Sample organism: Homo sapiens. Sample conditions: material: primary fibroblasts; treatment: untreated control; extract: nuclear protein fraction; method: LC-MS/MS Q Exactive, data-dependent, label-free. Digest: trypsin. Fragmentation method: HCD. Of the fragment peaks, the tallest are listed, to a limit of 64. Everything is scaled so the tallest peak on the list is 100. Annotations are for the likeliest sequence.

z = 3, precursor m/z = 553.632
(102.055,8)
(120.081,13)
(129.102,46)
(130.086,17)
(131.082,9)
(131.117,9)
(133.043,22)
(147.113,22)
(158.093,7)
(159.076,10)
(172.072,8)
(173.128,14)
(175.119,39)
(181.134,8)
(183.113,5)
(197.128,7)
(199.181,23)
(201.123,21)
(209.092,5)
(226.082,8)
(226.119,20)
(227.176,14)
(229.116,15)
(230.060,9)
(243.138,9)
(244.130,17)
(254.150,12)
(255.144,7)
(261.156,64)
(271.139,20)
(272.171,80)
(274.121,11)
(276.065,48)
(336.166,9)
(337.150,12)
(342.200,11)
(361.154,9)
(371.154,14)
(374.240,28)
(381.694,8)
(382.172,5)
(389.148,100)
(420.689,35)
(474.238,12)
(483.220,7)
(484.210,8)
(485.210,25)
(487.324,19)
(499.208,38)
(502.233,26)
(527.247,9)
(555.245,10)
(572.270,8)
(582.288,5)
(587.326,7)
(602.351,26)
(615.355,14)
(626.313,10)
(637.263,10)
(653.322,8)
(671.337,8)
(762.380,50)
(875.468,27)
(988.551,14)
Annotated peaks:
389.15  int. LC[Carbamidomethyl]D
261.16  y2
762.38  y6
129.10  y1-H2O
374.24  y3
875.47  y7
502.23  int. LLC[Carbamidomethyl]D
602.35  y5
147.11  y1
133.04  C(cam) immonium
271.14  int. NGV
487.32  y4
130.09  y1-NH3
244.13  y2-NH3
988.55  y8
254.15  b3-H2O
342.20  int. DLI
159.08  b2
555.25  b6-NH3
131.08  y2++
572.27  b6
102.06  E immonium
381.69  y6++
653.32  b7-H2O
671.34  b7
Putative peptide: ASLENGVLLC[Carbamidomethyl]DLINK
Conf.: 0.99
Alternatives: none
Modifications: carbamidomethylation on C10 | Molecular formula: C71H123N19O24S | Organism: Homo sapiens | Observed mass: 1657.874 Da | Order taken from the database: A1-S2, L3-G6